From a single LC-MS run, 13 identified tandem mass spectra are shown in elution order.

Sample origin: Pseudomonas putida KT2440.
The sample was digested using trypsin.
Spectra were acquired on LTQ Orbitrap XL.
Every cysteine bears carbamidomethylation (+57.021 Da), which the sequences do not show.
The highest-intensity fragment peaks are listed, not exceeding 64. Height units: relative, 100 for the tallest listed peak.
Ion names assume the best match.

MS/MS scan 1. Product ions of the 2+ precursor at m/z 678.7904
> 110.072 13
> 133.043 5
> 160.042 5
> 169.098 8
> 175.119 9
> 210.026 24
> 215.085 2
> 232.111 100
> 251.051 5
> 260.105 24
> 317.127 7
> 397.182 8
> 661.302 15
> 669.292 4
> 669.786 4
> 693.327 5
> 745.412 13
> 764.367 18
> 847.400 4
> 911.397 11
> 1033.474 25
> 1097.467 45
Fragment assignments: 175.119 -> y1 +R | 693.327 -> y5 | 764.367 -> y6 +A | 911.397 -> y7 +M(+15.99) | 1097.467 -> y9 +GE | 260.105 -> b2 +CV | 317.127 -> b3 +G | 847.400 -> y7-CH4SO | 1033.474 -> y9-CH4SO | 133.043 -> a1 | 232.111 -> a2 | 669.786 -> precursor-H2O++
Peptide: CVGEM(+15.99)AENQFR, probability 0.90

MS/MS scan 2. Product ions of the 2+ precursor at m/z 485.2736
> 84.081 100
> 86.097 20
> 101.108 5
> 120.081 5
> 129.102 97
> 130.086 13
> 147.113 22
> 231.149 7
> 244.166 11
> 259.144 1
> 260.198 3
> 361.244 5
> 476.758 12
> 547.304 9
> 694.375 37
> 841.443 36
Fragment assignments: 147.113 -> y1 +K | 260.198 -> y2 +I | 361.244 -> y3 +T | 547.304 -> y5 +GE | 694.375 -> y6 +F | 841.443 -> y7 +F | 129.102 -> y1-H2O | 130.086 -> y1-NH3 | 259.144 -> b2-NH3 | 101.108 -> a1 | 476.758 -> precursor-NH3++ | 84.081 -> imm K-NH3 | 86.097 -> imm L/I | 120.081 -> imm F
Peptide: KFFGETIK, probability 0.98

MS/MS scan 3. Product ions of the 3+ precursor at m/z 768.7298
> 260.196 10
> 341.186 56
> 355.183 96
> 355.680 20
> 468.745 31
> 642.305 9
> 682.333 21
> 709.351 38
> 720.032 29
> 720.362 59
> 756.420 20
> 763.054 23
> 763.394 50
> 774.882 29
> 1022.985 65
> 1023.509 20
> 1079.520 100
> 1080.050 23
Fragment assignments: 260.196 -> y2 +LK | 756.420 -> y6 | 709.351 -> b6 | 355.183 -> b6++ | 468.745 -> b9++ +IGG | 642.305 -> b12++ +MSE | 774.882 -> b14++ +HK | 1022.985 -> b18++ | 1079.520 -> b19++ +L | 763.054 -> precursor-NH3+++ | 763.394 -> precursor-NH3+++ 13C
Peptide: RVVCGHIGGMSEHKGYYLLK, probability 0.90

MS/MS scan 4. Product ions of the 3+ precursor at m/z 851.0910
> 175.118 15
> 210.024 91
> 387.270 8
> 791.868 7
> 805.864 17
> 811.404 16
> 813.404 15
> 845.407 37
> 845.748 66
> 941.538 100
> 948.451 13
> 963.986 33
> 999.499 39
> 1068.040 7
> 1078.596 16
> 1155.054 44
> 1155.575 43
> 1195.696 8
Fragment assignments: 175.118 -> y1 +R | 387.270 -> y3 +VL | 941.538 -> y8 | 1078.596 -> y9 +H | 963.986 -> y16++ | 999.499 -> y17++ +A | 1068.040 -> y18++ +H | 1155.054 -> y20++ +SS | 805.864 -> b14++ | 845.407 -> precursor-NH3+++ | 845.748 -> precursor-NH3+++ 13C
Peptide: NKSSHAFFASVHCHPQTLDVLR, probability 0.90

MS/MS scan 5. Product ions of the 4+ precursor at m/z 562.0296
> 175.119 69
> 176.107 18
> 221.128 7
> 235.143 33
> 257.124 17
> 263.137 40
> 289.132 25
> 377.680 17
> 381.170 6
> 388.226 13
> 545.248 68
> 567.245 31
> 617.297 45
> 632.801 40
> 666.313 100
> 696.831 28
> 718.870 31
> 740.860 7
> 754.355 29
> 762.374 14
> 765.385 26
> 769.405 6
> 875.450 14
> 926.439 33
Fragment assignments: 175.119 -> y1 +R | 388.226 -> y3 +VN | 617.297 -> y6 +GGD | 754.355 -> y7 +H | 377.680 -> y7++ | 926.439 -> y9 +TA | 740.860 -> y14++ | 381.170 -> b3 +HGW | 567.245 -> b4 +W | 666.313 -> b5 +V | 765.385 -> b6 +V | 632.801 -> y12-NH3++ | 696.831 -> y13-NH3++ | 257.124 -> int. QQ
Peptide: HGWWVVAQQQVTAHGGDVNR, probability 0.90

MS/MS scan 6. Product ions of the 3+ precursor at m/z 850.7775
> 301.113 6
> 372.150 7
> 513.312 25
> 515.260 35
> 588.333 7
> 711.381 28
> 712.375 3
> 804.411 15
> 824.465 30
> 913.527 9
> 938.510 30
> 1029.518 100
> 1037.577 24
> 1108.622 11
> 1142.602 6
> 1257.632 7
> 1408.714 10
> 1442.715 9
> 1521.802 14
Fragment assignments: 588.333 -> y6 | 804.411 -> y8 +SE | 1029.518 -> y10 +PQ | 515.260 -> y10++ | 1142.602 -> y11 +L | 1257.632 -> y12 +D | 1442.715 -> y14 +GQ | 711.381 -> b6 | 824.465 -> b7 +I | 938.510 -> b9 +GG | 1037.577 -> b10 +V | 1108.622 -> b11 +A | 1408.714 -> b14 +GQD | 1521.802 -> b15 +L | 301.113 -> int. GQD | 372.150 -> int. AGQD
Peptide: HLAEFLIGGVAGQDLPQSEGADVVK, probability 0.90

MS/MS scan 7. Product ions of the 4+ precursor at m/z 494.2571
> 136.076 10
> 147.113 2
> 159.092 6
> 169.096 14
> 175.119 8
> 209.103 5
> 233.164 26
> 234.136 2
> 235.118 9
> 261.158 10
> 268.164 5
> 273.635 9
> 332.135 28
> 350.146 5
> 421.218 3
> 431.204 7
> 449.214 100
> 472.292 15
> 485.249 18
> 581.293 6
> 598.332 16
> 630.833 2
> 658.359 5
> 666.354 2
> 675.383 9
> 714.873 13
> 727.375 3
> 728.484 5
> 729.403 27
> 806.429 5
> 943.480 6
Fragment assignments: 147.113 -> y1 +K | 675.383 -> y5 | 806.429 -> y6 +M | 943.480 -> y7 +H | 581.293 -> y9++ +FA | 630.833 -> y10++ +V | 666.354 -> y11++ +A | 714.873 -> y12++ +P | 235.118 -> b2 +HP | 350.146 -> b3 +D | 449.214 -> b4 +V | 273.635 -> b5++ +P | 658.359 -> y5-NH3 | 332.135 -> b3-H2O | 431.204 -> b4-H2O | 421.218 -> a4 | 169.096 -> int. PA | 209.103 -> int. AH | 268.164 -> int. PAV | 159.092 -> imm W
Peptide: HPDVPPAVFAHMWQTLK, probability 0.99

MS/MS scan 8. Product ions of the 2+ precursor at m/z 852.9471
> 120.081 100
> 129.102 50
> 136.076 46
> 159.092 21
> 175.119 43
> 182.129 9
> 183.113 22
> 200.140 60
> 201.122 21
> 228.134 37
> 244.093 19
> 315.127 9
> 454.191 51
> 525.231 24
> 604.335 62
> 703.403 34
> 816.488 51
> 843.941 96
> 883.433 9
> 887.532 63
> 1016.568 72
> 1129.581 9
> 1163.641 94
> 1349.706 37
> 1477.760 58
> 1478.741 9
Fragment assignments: 175.119 -> y1 +R | 604.335 -> y5 | 703.403 -> y6 +V | 816.488 -> y7 +L | 887.532 -> y8 +A | 1016.568 -> y9 +E | 1163.641 -> y10 +F | 1349.706 -> y12 +DA | 1477.760 -> y13 +Q | 228.134 -> b2 +QV | 454.191 -> b4-NH3 | 525.231 -> b5-NH3 | 200.140 -> a2 | 843.941 -> precursor-H2O++ | 183.113 -> int. VT-H2O | 201.122 -> int. VT | 244.093 -> int. QD | 315.127 -> int. QDA | 120.081 -> imm F
Peptide: QVQDAFEALVTLTNR, probability 0.99

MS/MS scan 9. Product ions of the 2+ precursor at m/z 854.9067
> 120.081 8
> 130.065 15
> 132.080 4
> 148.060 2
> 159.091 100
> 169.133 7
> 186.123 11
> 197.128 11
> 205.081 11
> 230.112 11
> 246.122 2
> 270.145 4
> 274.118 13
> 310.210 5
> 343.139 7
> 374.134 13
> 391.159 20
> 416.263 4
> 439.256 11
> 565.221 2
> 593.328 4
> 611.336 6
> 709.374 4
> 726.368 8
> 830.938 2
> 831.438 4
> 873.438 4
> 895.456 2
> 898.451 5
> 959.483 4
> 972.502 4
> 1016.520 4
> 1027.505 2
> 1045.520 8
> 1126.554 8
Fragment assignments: 148.060 -> y1 +E | 205.081 -> y2 +G | 391.159 -> y3 +W | 565.221 -> y5 +SS | 270.145 -> b3 +TAP | 611.336 -> b6 +VLE | 898.451 -> b9 +TAD | 1045.520 -> b10 +F | 593.328 -> b6-H2O | 1027.505 -> b10-H2O | 169.133 -> int. PV-CO | 197.128 -> int. PV | 246.122 -> int. SW-CO | 274.118 -> int. SW | 310.210 -> int. PVL | 439.256 -> int. PVLE | 120.081 -> imm F | 159.091 -> imm W
Peptide: TAPVLETADFVSSWGE, probability 0.99

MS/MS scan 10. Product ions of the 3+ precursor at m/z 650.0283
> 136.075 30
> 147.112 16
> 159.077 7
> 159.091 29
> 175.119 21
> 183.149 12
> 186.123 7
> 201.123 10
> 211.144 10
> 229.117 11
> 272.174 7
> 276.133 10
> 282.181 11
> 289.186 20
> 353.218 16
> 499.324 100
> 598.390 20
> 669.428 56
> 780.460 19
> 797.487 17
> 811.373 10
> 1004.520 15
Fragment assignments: 147.112 -> y1 +K | 289.186 -> y3 +AA | 499.324 -> y5 +PI | 598.390 -> y6 +V | 669.428 -> y7 +A | 797.487 -> y8 +Q | 186.123 -> b2 +GK | 1004.520 -> b9 | 201.123 -> y2-NH3 | 780.460 -> y8-NH3 | 183.149 -> int. PI-CO | 211.144 -> int. PI | 229.117 -> int. LD | 276.133 -> int. FQ | 282.181 -> int. PIA | 353.218 -> int. PIAA | 159.091 -> imm W
Peptide: GKSWLLDGFFQAVPIAAK, probability 0.90

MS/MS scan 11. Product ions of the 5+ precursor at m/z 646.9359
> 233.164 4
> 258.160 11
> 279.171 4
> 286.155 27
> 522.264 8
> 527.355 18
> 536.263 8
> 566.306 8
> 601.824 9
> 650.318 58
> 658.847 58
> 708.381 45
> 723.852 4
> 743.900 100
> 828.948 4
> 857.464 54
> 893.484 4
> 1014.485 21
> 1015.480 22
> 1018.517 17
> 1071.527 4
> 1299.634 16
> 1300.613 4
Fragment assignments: 527.355 -> y5 | 1018.517 -> y9 | 566.306 -> y10++ +L | 601.824 -> y11++ +A | 658.847 -> y12++ +N | 708.381 -> y13++ +V | 743.900 -> y14++ +A | 828.948 -> y16++ +GI | 857.464 -> y17++ +G | 286.155 -> b2 +VW | 1071.527 -> b9 | 536.263 -> b9++ | 1299.634 -> b11 +ID | 650.318 -> b11++ | 723.852 -> b12++ +F | 258.160 -> a2
Peptide: VWDQSGRELIDFAGGIAVNALGHCHPALVK, probability 0.90

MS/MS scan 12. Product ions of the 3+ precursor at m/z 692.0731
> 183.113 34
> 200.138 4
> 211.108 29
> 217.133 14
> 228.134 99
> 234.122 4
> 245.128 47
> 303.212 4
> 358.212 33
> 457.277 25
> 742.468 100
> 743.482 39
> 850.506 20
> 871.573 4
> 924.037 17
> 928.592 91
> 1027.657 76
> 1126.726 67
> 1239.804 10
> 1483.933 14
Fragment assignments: 303.212 -> y2 +RK | 871.573 -> y7 | 928.592 -> y8 +G | 1027.657 -> y9 +V | 1126.726 -> y10 +V | 1239.804 -> y11 +I | 1483.933 -> y13 +PF | 742.468 -> y13++ | 850.506 -> y15++ +SE | 924.037 -> y16++ +F | 228.134 -> b2 +LN | 211.108 -> b2-NH3 | 200.138 -> a2 | 217.133 -> int. PF-CO | 245.128 -> int. PF | 358.212 -> int. PFI | 457.277 -> int. PFIV
Peptide: LNFSEPFIVVGQTLLIRK, probability 0.99

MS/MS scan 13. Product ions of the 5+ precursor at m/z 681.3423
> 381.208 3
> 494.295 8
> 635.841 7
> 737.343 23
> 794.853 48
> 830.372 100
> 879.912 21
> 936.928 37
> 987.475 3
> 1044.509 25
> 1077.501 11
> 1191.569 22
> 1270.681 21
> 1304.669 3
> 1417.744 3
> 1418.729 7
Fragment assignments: 381.208 -> y3 +YAK | 494.295 -> y4 +L | 1077.501 -> y9 | 737.343 -> y13++ | 794.853 -> y14++ +D | 830.372 -> y15++ +A | 879.912 -> y16++ +V | 936.928 -> y17++ +N | 1270.681 -> b12 | 635.841 -> b12++ | 1417.744 -> b13 +F
Peptide: LLMDTLRAEGLGFLNVADSATHHEMADLYAK, probability 0.90